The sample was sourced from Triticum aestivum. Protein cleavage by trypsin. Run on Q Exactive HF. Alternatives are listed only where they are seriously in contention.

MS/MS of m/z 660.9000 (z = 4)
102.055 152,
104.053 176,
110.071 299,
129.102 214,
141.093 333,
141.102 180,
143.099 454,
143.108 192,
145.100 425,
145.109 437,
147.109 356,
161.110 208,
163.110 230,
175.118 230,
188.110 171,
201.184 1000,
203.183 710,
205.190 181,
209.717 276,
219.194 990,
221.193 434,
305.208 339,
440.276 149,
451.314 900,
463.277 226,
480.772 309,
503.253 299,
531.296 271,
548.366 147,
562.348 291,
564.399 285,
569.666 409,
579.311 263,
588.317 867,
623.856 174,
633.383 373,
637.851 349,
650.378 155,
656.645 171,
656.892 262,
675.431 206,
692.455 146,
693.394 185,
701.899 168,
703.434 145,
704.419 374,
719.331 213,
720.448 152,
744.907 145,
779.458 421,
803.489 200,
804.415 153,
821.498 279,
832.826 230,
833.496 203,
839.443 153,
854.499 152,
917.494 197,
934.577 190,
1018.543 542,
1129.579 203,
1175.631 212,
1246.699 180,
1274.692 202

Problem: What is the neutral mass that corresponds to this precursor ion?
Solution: 2639.571 Da, calculated as (m/z − 1.00728) × 4.

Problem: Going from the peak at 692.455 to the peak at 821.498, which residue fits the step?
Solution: Subtraction gives 129.043, which matches the residue mass of glutamate (E) (129.043).

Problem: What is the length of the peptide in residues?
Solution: Peptide length = 14 residues.

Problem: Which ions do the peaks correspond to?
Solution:
102.055	immonium E
451.314	y(1)
480.772	b(5)++
531.296	b(6)++
564.399	y(2)
569.666	b(9)+++
579.311	b(7)-H2O++
588.317	b(7)++
637.851	b(8)++
650.378	b(11)+++
656.645	p-NH3++++
656.892	p-NH3++++ isotope
675.431	y(3)-NH3
692.455	y(3)
703.434	b(3)
803.489	y(4)-H2O
821.498	y(4)
934.577	y(5)
1175.631	b(7)
1246.699	a(8)
1274.692	b(8)

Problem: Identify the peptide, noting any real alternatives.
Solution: [iTRAQ8plex]-RLEQETNVK[iTRAQ8plex]IEQLK[iTRAQ8plex]
How sure: almost certain

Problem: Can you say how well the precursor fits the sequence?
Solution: That is an error of -1.1 ppm, since the calculated m/z is 660.9007.

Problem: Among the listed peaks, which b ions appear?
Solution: b3, b5, b6, b7, b8, b9 and b11.

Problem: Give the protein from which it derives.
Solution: V-type proton ATPase subunit G (LOC123190289, B2B9U2), residues 74 to 87.